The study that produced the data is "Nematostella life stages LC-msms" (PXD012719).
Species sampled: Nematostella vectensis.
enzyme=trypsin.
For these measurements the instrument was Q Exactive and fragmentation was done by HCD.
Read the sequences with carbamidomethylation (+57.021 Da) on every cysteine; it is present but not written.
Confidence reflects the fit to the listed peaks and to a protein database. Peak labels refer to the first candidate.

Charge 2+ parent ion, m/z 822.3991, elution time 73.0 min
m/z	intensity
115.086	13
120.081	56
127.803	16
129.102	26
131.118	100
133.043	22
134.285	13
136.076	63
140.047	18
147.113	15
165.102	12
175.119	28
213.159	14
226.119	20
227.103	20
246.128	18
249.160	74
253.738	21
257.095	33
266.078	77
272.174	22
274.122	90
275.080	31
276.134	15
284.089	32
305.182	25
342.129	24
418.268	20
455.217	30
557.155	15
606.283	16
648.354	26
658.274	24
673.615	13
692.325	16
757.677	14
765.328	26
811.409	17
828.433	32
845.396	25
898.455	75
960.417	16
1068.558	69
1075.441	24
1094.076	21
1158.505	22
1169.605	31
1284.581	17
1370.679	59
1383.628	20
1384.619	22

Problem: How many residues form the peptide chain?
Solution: Residue count: 15.

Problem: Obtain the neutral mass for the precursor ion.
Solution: Using (m/z − 1.00728) × 2, the mass is 1642.784 Da.

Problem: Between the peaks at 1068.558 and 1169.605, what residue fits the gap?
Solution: They sit 101.047 apart, and that matches threonine (T) (residue mass 101.048).

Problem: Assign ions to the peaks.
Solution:
147.11 y1
305.18 y3
418.27 y4
648.35 y6
898.46 y8
1068.56 y10
1169.61 y11
1370.68 y13
274.12 b2
129.10 y1-H2O
246.13 a2
133.04 immonium C(cam)
136.08 immonium Y

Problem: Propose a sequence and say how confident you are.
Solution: LCNSTGISYTEIASK 99%